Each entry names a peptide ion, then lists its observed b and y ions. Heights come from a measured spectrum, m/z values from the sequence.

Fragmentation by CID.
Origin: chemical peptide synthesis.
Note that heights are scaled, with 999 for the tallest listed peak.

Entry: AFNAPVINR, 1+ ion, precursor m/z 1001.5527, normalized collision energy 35
289.162 21 y2
333.156 138 b3
402.246 86 y3
404.193 419 b4
501.246 223 b5
501.314 223 y4
598.367 999 y5
600.314 280 b6
669.404 738 y6
713.398 407 b7
783.447 388 y7
827.441 197 b8
930.516 85 y8

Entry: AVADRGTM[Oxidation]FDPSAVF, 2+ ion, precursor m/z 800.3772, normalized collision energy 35
242.150 1 b3
265.155 20 y2
336.177 3 b7++
336.192 3 y3
357.177 4 b4
409.695 1 b8++
423.224 2 y4
483.229 1 b9++
513.278 10 b5
520.277 120 y5
540.743 10 b10++
570.299 3 b6
589.269 8 b11++
622.292 2 y11++
632.785 61 b12++
635.304 82 y6
668.304 415 b13++
671.347 18 b7
679.806 3 y12++
715.324 27 y13++
717.838 999 b14++
782.372 30 y7
818.383 36 b8
929.407 9 y8
965.451 69 b9
1030.455 3 y9
1080.478 283 b10
1087.476 7 y10
1177.531 6 b11
1243.578 5 y11
1264.563 19 b12
1335.600 97 b13
1358.604 2 y12
1429.642 2 y13
1434.668 4 b14

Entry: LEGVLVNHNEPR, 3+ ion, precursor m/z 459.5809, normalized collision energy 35
175.119 11 y1
201.111 12 y3++
243.134 111 b2
258.132 1 y4++
272.172 47 y2
300.155 17 b3
326.662 8 y5++
383.683 16 y6++
399.224 31 b4
401.214 9 y3
433.217 47 y7++
488.764 5 b9++
489.759 96 y8++
512.308 10 b5
515.257 9 y4
539.294 29 y9++
553.285 30 b10++
567.804 999 y10++
601.812 2 b11++
611.376 16 b6
632.326 153 y11++
652.316 5 y5
725.419 1 b7
766.359 9 y6
865.427 5 y7
976.521 1 b9
978.512 1 y8

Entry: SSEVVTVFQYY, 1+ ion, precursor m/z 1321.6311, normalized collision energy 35
403.182 20 b4
473.203 13 y3
502.251 65 b5
603.298 62 b6
620.271 51 y4
702.367 192 b7
719.340 43 y5
820.388 136 y6
849.435 132 b8
919.456 39 y7
977.494 187 b9
1018.524 17 y8
1140.557 999 b10
1147.567 13 y9
1234.599 2 y10

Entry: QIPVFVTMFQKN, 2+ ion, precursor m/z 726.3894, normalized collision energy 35
242.150 104 b2
261.156 33 y2
339.203 4 b3
389.214 34 y3
434.223 2 y7++
438.271 18 b4
536.283 95 y4
557.292 8 y9++
585.340 35 b5
605.818 956 y10++
660.363 73 b11++
662.360 43 y11++
667.323 259 y5
684.408 112 b6
768.371 326 y6
785.456 32 b7
867.439 127 y7
916.496 56 b8
1014.508 185 y8
1063.564 34 b9
1113.576 12 y9
1191.623 80 b10
1210.629 999 y10
1319.718 16 b11

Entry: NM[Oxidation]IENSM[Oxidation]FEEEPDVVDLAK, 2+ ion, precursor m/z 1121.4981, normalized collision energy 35
331.234 32 y3
375.170 65 b3
446.261 167 y4
493.264 9 y9++
504.212 81 b4
545.329 113 y5
618.255 41 b5
622.306 22 y11++
644.398 123 y6
695.840 8 y12++
705.287 61 b6
759.425 55 y7
769.358 25 y13++
812.874 15 y14++
852.323 44 b7
856.477 999 y8
869.896 12 y15++
934.417 30 y16++
985.520 284 y9
990.959 74 y17++
999.391 87 b8
1064.477 63 y18++
1128.434 38 b9
1243.605 153 y11
1257.476 131 b10
1386.519 341 b11
1390.674 292 y12
1483.572 27 b12
1537.709 125 y13
1598.599 41 b13
1624.741 141 y14
1697.667 70 b14
1738.784 109 y15
1796.735 81 b15
1867.827 86 y16
1911.762 37 b16
1980.911 53 y17

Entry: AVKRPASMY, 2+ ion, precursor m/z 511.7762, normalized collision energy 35
171.113 123 b2
182.081 245 y1
228.158 10 b4++
276.684 4 b5++
299.208 19 b3
312.203 35 b6++
313.122 192 y2
355.719 64 b7++
362.676 8 y6++
400.154 57 y3
421.239 999 b8++
426.723 967 y7++
455.309 487 b4
471.191 24 y4
476.258 269 y8++
552.362 21 b5
568.244 365 y5
623.399 266 b6
710.431 180 b7
724.345 425 y6
841.471 464 b8
852.440 609 y7
951.508 6 y8

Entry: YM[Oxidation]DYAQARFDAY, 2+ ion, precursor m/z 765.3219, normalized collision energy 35
253.118 53 y2
311.106 118 b2
368.145 20 y3
426.133 261 b3
471.227 17 y8++
508.219 79 b8++
515.214 69 y4
581.753 31 b9++
589.196 125 b4
639.266 668 b10++
660.233 127 b5
671.315 367 y5
674.785 999 b11++
683.790 89 y11++
742.352 481 y6
788.292 97 b6
859.329 108 b7
870.410 310 y7
941.448 363 y8
1015.430 234 b8
1104.511 192 y9
1162.499 86 b9
1219.538 463 y10
1277.526 111 b10
1348.563 39 b11
1366.573 9 y11

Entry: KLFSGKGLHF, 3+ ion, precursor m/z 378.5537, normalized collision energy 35
152.076 1 y2++
166.086 79 y1
195.131 1 b3++
208.618 1 y3++
237.129 5 y4++
242.186 4 b2
267.158 1 b5++
301.176 6 y5++
303.145 10 y2
329.687 18 y6++
331.205 3 b6++
359.716 3 b7++
373.203 999 y7++
389.255 3 b3
416.229 8 y3
416.258 8 b8++
446.737 90 y8++
473.251 40 y4
476.287 95 b4
484.787 110 b9++
503.279 157 y9++
533.308 7 b5
601.346 1 y5
658.367 3 y6
661.403 2 b6
718.425 1 b7
745.399 12 y7
831.509 1 b8
892.468 1 y8

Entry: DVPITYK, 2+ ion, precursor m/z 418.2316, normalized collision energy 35
147.113 5 y1
215.103 336 b2
310.176 4 y2
311.184 277 y5++
360.718 1 y6++
411.224 3 y3
425.239 1 b4
524.308 7 y4
526.287 5 b5
621.361 999 y5
689.350 4 b6

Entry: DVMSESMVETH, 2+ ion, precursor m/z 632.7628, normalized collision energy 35
215.103 224 b2
257.124 118 y2
346.143 211 b3
352.158 25 y6++
386.167 459 y3
433.175 189 b4
460.195 65 y8++
485.235 460 y4
525.715 999 y9++
562.218 352 b5
575.249 212 y10++
616.276 608 y5
649.250 203 b6
703.308 784 y6
780.290 253 b7
832.351 362 y7
879.359 573 b8
919.383 861 y8
1008.401 118 b9
1050.423 692 y9
1109.449 198 b10
1149.491 11 y10

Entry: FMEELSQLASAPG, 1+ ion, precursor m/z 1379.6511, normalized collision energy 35
537.201 1 b4
650.285 9 b5
730.373 4 y8
737.317 2 b6
843.457 1 y9
865.376 12 b7
972.500 9 y10
978.460 54 b8
1049.497 144 b9
1101.542 22 y11
1136.529 118 b10
1207.566 999 b11
1304.619 8 b12

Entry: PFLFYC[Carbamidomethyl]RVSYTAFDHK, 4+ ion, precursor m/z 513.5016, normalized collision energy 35
142.589 2 y2++
147.113 4 y1
200.103 12 y3++
206.440 2 y5+++
240.122 20 y6+++
245.128 235 b2
273.637 76 y4++
284.172 84 y2
294.477 11 y7+++
309.156 77 y5++
323.487 19 y8+++
356.510 18 y9+++
358.213 41 b3
359.680 42 y6++
399.199 92 y3
408.544 20 y10+++
441.211 81 y7++
461.887 66 y11+++
484.727 69 y8++
492.742 999 b7++
505.281 276 b4
534.261 21 y9++
542.276 95 b8++
546.267 250 y4
565.265 97 y13+++
585.792 133 b9++
602.959 274 y14+++
612.312 18 y10++
617.304 180 y5
651.982 218 y15+++
667.324 80 b10++
668.344 61 b5
692.327 61 y11++
717.847 45 b11++
718.352 103 y6
753.366 40 b12++
773.859 112 y12++
828.375 5 b6
881.415 10 y7
903.935 7 y14++
952.943 1 b15++
968.447 4 y8
977.469 1 y15++
984.476 5 b7
1083.544 8 b8
1170.576 4 b9
1505.725 2 b12